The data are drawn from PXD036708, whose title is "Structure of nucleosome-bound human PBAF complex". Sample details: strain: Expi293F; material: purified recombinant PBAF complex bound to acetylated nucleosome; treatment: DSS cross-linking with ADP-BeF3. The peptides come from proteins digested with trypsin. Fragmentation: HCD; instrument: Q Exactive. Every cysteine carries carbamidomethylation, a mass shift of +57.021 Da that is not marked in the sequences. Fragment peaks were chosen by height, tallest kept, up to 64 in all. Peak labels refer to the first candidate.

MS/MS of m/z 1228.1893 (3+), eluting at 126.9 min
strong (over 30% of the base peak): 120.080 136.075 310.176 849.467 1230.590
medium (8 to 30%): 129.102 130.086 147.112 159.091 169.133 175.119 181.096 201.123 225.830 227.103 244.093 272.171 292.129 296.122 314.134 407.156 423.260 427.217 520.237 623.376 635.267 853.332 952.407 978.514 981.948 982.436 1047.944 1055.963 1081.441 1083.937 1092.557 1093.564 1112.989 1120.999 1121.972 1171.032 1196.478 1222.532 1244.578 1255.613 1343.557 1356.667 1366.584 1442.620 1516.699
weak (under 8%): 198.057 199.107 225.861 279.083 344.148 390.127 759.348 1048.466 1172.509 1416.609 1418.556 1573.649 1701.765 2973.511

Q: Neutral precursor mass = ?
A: It is 3681.546 Da, since (m/z − 1.00728) × 3 gives that value.

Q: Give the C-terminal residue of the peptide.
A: That is lysine (K).

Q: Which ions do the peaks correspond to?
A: 120.080 [F immonium], 129.102 [y1-H2O], 130.086 [y1-NH3], 136.075 [Y immonium], 147.112 [y1], 199.107 [int(EP-CO)], 201.123 [int(SL)], 227.103 [int(EP)], 244.093 [int(QD)], 279.083 [int(MM[Oxidation])], 292.129 [b2], 296.122 [int(PES-H2O)], 310.176 [y2], 314.134 [int(PES)], 344.148 [int(DID)], 390.127 [b3-NH3], 407.156 [b3], 423.260 [y3], 427.217 [int(PESL)], 520.237 [b4], 623.376 [y5], 635.267 [b5], 849.467 [y7], 853.332 [b7], 952.407 [b8], 978.514 [y8], 981.948 [y16^2+], 1081.441 [b9], 1092.557 [y9], 1093.564 [y9 isotope], 1196.478 [b10], 1222.532 [parent-NH3^3+], 1255.613 [y10], 1343.557 [b11], 1356.667 [y11], 1442.620 [b12], 1516.699 [y12], 1573.649 [b13], 1701.765 [y14]

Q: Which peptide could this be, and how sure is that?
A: YQDIDSMVEDFVMM[Oxidation]FNNACTYNEPESLIYK
How sure: 0.90
Competing matches: YQDIDSMVEDFVM[Oxidation]MFNNACTYNEPESLIYK - 0.10

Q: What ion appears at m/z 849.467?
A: m/z: 849.467 | Ion: y7 | Description: the last 7 residues (PESLIYK), charge 1+

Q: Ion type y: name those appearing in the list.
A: y1, y2, y3, y5, y7, y8, y9, y10, y11, y12, y14 and y16.

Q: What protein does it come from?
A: Protein polybromo-1 (PBRM1, Q86U86), residues 718 to 747.

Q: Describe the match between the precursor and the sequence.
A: The theoretical m/z is 1228.1959, which gives an error of -5.4 ppm.